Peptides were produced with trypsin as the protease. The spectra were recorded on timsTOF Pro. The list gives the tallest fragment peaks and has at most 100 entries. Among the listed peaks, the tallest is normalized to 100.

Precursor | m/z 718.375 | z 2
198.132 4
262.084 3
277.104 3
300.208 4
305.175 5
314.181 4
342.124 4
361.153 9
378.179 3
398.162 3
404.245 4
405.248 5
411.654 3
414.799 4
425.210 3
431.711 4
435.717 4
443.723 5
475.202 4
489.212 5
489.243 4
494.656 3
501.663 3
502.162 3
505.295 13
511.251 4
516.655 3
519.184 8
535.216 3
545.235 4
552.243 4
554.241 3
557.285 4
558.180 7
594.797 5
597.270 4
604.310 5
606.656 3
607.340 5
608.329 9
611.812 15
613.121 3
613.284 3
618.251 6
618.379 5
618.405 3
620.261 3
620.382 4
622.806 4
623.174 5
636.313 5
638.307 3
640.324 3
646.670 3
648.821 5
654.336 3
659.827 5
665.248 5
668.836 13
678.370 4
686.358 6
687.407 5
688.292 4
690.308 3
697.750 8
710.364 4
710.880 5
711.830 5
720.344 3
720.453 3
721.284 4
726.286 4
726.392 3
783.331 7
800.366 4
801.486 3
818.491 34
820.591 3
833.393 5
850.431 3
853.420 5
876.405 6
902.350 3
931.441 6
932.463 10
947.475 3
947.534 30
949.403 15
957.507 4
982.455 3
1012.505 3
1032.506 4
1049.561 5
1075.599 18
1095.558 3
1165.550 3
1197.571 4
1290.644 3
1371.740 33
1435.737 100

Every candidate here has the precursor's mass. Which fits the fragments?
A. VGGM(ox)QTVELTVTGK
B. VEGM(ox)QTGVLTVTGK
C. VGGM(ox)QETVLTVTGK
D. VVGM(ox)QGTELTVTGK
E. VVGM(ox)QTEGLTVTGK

Candidate C, VGGM(ox)QETVLTVTGK. The b and y ions that match come to 12 for A, 7 for B, 14 for C, 6 for D and 6 for E.

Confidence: 99%
Peak annotations:
305.175 y3
404.245 y4
505.295 y5
618.379 y6
818.491 y8
947.534 y9
1075.599 y10
611.812 y11²⁺
640.324 y12²⁺
668.836 y13²⁺
361.153 b4
489.212 b5
618.251 b6
931.441 b9
1032.506 b10
801.486 y8-NH3
608.329 y12-CH4SO²⁺
659.827 y13-H2O²⁺
425.210 b5-CH4SO
800.366 b8-H2O
1435.737 prec
262.084 int(GGM(ox))